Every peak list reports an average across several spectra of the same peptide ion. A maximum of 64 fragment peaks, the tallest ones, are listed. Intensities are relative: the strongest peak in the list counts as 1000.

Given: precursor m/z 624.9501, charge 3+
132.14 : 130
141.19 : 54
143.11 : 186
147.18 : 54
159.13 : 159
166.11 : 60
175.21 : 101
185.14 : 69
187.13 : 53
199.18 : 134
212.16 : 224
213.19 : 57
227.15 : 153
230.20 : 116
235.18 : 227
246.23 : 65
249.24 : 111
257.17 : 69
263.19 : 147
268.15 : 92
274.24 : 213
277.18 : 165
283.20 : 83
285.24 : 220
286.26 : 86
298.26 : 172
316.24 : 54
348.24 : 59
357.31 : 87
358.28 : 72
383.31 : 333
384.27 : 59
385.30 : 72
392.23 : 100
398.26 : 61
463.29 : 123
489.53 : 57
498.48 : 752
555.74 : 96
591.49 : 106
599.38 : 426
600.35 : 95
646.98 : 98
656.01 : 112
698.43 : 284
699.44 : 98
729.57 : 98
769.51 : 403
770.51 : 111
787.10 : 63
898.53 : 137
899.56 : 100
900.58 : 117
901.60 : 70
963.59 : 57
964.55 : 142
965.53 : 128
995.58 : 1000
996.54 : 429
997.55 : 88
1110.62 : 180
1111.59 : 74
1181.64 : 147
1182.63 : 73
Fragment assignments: 175.21 is y1; 246.23 is y2; 383.31 is y3; 599.38 is y5; 698.43 is y6; 769.51 is y7; 385.30 is y7 2+; 898.53 is y8; 995.58 is y9; 498.48 is y9 2+; 1110.62 is y10; 555.74 is y10 2+; 1181.64 is y11; 591.49 is y11 2+; 656.01 is y12 2+; 729.57 is y13 2+; 787.10 is y14 2+; 143.11 is b2; 230.20 is b3; 489.53 is y9-H2O 2+; 646.98 is y12-H2O 2+; 212.16 is b3-H2O; 283.20 is b4-H2O; 398.26 is b5-H2O; 384.27 is y3 iso1; 600.35 is y5 iso1; 699.44 is y6 iso1; 770.51 is y7 iso1; 899.56 is y8 iso1; 996.54 is y9 iso1; 1111.59 is y10 iso1; 1182.63 is y11 iso1
Possible identities: {"AASADFEADPEAVTDHAR": "near certain"}
PTMs: none
Elemental formula: C78H117N23O31
Theoretical neutral mass: 1871.8286 Da

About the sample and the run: Biological source: Zea mays. Dissociation method: HCD. Low-resolution MS/MS; allow 0.5 m/z on fragment masses.